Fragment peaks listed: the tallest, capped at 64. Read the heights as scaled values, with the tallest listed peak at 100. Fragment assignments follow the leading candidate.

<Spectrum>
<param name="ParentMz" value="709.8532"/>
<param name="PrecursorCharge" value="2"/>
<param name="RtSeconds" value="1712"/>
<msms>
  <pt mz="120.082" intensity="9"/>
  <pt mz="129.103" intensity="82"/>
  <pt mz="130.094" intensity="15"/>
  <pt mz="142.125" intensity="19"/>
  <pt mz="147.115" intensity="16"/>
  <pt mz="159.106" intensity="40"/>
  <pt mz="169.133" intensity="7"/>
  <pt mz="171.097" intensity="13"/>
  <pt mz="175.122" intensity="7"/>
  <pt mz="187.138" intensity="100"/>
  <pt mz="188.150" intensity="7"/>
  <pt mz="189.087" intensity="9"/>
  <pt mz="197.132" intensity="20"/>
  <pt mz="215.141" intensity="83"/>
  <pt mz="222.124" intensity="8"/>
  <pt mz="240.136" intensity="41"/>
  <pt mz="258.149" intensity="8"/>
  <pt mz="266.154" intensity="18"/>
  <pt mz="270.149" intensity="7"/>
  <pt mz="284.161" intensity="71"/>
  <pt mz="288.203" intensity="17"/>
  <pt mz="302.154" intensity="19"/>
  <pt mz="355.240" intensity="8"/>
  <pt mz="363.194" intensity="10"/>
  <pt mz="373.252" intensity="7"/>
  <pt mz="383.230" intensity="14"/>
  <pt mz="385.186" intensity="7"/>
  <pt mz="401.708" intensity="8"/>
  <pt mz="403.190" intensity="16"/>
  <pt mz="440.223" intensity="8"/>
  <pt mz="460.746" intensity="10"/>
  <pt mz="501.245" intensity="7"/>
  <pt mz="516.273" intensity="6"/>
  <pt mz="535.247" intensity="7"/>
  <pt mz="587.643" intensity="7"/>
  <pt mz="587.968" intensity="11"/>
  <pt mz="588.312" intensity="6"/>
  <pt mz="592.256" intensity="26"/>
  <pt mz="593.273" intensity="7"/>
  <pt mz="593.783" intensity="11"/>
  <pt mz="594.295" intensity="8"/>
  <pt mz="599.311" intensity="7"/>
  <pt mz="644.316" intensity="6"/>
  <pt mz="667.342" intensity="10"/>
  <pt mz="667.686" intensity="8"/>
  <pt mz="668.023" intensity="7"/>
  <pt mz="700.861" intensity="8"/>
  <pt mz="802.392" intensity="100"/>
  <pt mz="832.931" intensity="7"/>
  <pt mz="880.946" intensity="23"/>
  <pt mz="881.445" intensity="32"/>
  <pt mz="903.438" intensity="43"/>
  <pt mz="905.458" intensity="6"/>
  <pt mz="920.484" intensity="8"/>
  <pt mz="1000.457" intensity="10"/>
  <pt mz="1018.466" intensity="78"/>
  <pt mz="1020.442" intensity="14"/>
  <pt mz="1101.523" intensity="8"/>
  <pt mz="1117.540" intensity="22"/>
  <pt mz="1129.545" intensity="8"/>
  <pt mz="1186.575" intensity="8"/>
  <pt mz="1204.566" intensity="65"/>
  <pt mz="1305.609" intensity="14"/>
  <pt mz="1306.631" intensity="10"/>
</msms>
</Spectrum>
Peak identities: y1 (147.115), y3 (363.194), y6 (592.256), y8 (802.392), y8 2+ (401.708), y9 (903.438), y10 (1018.466), y11 (1117.540), y12 (1204.566), y13 (1305.609), b2 (215.141), b5 (516.273), y1-H2O (129.103), y2-H2O (258.149), y10-H2O (1000.457), y12-H2O (1186.575), y12-H2O 2+ (593.783), y13-H2O 2+ (644.316), b2-H2O (197.132), b3-H2O (284.161), b4-H2O (383.230), b6-H2O (599.311), p-H2O 2+ (700.861), TS internal (189.087)
ID: ITSVDTPLGGDSEK, 99%
Modifications: none
Elemental formula: C59H99N15O25
Theoretical neutral mass: 1417.6937 Da
Precursor error: -1.3 ppm
Matched intensity: 56%
Bond coverage: 9 of 13
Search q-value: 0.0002
Organism: Escherichia coli
Measured neutral mass: 1417.692 Da

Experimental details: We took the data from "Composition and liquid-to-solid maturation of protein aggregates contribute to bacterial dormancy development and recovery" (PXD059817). The sample under study is from Escherichia coli. The digest was prepared with trypsin. Spectra were acquired on Q Exactive HF.